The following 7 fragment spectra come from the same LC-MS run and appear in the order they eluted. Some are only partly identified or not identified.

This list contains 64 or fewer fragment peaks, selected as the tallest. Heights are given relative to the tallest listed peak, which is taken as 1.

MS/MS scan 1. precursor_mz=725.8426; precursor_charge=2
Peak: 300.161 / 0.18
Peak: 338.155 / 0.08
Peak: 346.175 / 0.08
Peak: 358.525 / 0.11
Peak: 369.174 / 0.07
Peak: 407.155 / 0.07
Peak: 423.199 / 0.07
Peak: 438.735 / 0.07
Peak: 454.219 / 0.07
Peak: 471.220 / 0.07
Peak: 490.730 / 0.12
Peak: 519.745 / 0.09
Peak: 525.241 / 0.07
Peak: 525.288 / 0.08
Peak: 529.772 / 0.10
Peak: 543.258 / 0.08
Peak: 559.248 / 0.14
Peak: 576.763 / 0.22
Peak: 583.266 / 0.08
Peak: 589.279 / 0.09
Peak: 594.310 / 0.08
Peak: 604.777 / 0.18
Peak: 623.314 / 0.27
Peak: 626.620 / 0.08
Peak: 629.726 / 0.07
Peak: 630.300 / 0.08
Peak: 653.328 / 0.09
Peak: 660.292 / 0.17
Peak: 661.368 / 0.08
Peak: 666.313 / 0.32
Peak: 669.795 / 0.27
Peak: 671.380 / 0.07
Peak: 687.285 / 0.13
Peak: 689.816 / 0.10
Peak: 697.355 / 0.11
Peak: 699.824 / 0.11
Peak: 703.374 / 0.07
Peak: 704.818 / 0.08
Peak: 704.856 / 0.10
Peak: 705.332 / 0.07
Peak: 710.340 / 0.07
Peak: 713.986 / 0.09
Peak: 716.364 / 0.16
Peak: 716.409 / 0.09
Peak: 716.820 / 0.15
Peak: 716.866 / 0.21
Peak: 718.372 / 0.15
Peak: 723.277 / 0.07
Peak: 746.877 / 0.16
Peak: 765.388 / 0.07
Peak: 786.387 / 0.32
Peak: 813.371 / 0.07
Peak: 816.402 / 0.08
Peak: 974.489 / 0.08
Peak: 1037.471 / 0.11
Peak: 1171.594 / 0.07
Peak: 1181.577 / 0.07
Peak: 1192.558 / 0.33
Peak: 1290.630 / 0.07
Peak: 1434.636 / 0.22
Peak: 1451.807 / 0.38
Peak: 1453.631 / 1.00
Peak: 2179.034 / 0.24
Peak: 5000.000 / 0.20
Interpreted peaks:
m/z 623.314: y5
m/z 786.387: y6 +Y
m/z 490.730: y8^2 +GH
m/z 1037.471: y9 +G
m/z 604.777: y11^2 +GN
m/z 300.161: b3 +LEG
m/z 471.220: b5 +NG
m/z 660.292: y12-18^2
m/z 716.820: precursor-18^2
Candidate: LEGNGGHYFAETR (90%)

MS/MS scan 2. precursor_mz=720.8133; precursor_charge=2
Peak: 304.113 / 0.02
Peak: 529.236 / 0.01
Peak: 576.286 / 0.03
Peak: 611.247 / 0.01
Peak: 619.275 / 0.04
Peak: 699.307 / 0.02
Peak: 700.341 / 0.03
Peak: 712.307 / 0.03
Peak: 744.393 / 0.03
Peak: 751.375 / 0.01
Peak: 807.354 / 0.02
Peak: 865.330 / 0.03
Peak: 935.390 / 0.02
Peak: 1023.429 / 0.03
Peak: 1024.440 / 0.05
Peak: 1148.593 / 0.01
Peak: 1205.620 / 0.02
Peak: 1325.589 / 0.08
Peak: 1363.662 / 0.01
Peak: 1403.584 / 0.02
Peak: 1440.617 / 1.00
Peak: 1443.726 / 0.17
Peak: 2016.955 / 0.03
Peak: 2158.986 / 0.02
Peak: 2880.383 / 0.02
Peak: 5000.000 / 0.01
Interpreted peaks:
m/z 576.286: y4
m/z 935.390: y7 +DED
m/z 1325.589: y10 +SFR
m/z 865.330: b7
m/z 712.307: precursor-17^2
m/z 1440.617: precursor
Candidate: DSFRDEDNTWR (80%)

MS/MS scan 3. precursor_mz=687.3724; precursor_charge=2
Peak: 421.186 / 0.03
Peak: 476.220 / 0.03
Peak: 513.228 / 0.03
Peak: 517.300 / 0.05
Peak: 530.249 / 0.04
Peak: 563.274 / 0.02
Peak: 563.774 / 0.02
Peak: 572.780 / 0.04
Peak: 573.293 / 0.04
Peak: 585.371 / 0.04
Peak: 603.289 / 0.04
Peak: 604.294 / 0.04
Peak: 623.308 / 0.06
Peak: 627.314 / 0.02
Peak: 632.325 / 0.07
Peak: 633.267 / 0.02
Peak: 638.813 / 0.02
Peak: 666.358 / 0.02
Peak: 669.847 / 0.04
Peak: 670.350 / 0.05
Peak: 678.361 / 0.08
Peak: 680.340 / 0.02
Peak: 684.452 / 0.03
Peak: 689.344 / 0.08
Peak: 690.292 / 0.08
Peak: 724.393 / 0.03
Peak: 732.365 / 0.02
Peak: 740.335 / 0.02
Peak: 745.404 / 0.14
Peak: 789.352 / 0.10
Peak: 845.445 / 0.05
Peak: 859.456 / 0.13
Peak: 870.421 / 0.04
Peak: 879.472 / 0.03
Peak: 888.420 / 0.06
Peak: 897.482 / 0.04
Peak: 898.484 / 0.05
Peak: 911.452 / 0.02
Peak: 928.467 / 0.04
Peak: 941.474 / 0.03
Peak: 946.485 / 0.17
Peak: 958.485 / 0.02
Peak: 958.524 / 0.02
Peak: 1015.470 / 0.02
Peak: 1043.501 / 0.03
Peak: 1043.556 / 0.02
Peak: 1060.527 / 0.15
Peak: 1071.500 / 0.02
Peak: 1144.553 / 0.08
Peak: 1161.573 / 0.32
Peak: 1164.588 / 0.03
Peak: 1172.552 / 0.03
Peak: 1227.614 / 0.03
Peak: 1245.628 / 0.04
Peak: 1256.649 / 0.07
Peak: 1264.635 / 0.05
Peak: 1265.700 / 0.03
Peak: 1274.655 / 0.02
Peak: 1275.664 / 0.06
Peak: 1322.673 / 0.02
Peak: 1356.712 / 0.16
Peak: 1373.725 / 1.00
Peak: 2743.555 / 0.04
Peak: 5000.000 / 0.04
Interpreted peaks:
m/z 421.186: y4
m/z 633.267: y6 +PD
m/z 690.292: y7 +G
m/z 789.352: y8 +V
m/z 888.420: y9 +V
m/z 1245.628: y12 +PFL
m/z 623.308: y12^2
m/z 585.371: b5
m/z 684.452: b6 +V
m/z 1227.614: b12
m/z 870.421: y9-18
m/z 678.361: precursor-18^2
m/z 1373.725: precursor
Candidate: KPFLVVGPDGC(+57.02)GK (90%)

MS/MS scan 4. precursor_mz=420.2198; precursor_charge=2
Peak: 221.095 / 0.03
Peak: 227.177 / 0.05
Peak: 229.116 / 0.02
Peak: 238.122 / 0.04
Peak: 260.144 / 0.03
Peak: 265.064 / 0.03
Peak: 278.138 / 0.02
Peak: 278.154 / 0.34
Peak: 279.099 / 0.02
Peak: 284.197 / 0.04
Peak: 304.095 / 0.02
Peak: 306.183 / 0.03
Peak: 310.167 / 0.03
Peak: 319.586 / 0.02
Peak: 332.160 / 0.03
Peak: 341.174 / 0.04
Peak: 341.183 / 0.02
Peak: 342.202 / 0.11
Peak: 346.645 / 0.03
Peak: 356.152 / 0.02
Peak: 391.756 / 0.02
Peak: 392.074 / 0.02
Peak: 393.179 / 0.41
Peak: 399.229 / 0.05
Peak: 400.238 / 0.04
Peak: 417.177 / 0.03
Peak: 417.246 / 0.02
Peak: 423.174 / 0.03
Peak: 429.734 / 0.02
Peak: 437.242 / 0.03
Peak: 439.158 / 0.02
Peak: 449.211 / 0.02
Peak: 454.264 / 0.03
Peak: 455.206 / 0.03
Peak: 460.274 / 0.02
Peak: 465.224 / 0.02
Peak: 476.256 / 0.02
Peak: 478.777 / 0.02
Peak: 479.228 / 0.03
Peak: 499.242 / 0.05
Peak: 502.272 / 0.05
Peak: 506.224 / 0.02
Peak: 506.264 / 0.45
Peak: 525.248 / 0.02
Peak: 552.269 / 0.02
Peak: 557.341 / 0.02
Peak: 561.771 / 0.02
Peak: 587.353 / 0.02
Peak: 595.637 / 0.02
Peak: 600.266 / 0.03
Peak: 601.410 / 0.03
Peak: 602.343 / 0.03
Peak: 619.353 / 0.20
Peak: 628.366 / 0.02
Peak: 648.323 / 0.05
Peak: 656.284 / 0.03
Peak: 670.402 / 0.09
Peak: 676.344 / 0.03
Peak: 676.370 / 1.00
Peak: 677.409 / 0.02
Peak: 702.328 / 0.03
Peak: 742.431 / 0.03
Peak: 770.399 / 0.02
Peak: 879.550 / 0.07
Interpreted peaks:
m/z 278.154: y2 +MK
m/z 393.179: y3 +D
m/z 506.264: y4 +L
m/z 619.353: y5 +I
m/z 676.370: y6 +G
m/z 221.095: b2 +YG
m/z 260.144: y2-18
m/z 306.183: a3
m/z 227.177: internal IL
m/z 284.197: internal GIL
m/z 342.202: internal ILD
Candidate: YGILDMK (90%)

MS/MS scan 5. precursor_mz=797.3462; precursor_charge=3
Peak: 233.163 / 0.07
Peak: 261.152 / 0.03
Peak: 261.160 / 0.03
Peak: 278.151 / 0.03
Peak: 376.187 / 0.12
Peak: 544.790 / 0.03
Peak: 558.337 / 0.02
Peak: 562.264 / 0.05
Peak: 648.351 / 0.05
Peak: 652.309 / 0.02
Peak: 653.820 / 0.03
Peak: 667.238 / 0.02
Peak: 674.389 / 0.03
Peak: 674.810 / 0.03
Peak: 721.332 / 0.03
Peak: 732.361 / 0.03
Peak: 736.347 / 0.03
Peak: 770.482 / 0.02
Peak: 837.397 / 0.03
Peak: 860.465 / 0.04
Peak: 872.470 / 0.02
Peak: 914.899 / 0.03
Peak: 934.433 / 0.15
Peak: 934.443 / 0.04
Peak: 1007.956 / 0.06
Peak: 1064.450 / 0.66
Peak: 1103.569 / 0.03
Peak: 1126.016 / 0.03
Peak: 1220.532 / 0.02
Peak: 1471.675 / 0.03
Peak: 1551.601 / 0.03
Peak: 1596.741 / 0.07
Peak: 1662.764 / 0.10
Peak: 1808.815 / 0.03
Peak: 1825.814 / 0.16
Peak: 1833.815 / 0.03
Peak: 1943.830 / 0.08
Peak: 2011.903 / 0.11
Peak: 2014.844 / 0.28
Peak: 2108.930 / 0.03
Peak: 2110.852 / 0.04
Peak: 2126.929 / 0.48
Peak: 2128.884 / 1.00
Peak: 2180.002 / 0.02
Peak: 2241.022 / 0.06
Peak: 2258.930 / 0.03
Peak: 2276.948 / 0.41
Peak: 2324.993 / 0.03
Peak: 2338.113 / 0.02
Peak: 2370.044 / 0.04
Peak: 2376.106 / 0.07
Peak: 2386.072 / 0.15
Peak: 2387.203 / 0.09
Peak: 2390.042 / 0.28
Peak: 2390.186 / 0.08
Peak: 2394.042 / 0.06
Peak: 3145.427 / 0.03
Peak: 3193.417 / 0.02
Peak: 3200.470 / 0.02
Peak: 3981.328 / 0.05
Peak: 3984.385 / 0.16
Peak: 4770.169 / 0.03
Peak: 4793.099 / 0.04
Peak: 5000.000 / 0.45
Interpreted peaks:
m/z 278.151: y2 +MK
m/z 1220.532: y10
m/z 914.899: y15^2
m/z 1943.830: y16 +D
m/z 2014.844: y17 +A
m/z 2276.948: y19 +FD
m/z 261.160: b2 +IF
m/z 376.187: b3 +D
m/z 837.397: y7-18
m/z 2258.930: y19-18
m/z 233.163: a2
m/z 2390.042: precursor
Candidate: IFDADDDQHLSYDEFMAVMK (80%)

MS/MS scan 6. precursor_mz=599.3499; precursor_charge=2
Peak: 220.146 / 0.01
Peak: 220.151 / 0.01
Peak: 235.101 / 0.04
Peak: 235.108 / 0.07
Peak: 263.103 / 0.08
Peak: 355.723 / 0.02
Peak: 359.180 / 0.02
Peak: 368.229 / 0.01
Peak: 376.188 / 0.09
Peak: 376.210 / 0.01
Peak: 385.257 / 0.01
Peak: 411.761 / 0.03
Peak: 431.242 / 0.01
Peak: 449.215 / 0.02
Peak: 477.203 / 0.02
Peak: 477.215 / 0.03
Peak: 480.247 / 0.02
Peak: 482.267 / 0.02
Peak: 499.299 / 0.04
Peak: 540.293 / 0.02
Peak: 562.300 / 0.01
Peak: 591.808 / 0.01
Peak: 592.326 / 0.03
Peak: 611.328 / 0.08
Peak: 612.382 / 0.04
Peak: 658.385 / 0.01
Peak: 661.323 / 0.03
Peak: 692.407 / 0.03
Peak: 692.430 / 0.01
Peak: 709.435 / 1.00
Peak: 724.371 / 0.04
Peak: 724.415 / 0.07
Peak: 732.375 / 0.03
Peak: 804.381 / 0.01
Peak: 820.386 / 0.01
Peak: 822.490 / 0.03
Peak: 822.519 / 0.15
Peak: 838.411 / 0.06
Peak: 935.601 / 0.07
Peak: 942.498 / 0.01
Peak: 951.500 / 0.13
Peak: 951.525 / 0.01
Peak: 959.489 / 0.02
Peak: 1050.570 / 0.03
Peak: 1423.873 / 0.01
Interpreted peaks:
m/z 385.257: y3 +PIR
m/z 499.299: y4 +N
m/z 612.382: y5 +I
m/z 709.435: y6 +P
m/z 822.519: y7 +L
m/z 411.761: y7^2
m/z 935.601: y8 +L
m/z 263.103: b2 +DF
m/z 376.188: b3 +L
m/z 368.229: y3-17
m/z 482.267: y4-17
m/z 692.407: y6-17
m/z 235.108: a2
Candidate: DFLLPINPIR (90%)

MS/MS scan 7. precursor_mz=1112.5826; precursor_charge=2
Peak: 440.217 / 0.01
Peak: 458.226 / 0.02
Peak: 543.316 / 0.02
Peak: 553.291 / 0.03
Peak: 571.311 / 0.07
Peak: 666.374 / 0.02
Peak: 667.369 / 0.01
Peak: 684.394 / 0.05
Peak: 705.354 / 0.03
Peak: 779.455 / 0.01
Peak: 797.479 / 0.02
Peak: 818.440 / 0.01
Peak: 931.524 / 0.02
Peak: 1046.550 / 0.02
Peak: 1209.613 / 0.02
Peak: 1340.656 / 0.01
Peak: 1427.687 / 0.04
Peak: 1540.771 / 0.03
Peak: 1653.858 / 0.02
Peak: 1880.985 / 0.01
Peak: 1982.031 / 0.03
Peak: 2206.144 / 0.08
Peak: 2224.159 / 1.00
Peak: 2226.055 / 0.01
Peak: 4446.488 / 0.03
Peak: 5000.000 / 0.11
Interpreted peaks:
m/z 1540.771: y13
m/z 1653.858: y14 +L
m/z 1880.985: y16 +NL
m/z 1982.031: y17 +T
m/z 458.226: b4
m/z 571.311: b5 +L
m/z 684.394: b6 +L
m/z 818.440: y14-18^2
m/z 440.217: b4-18
m/z 667.369: b6-17
m/z 543.316: a5
m/z 2224.159: precursor
Candidate: ELTNLLSAM(+15.99)YERAGIRDQK (90%)

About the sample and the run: The sample was taken from Adineta vaga. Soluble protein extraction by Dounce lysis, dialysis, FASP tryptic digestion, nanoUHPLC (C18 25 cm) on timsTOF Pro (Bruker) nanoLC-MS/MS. Recorded for this sample: material: whole animal soluble protein extract. The protease here was trypsin. Source instrument: timsTOF Pro.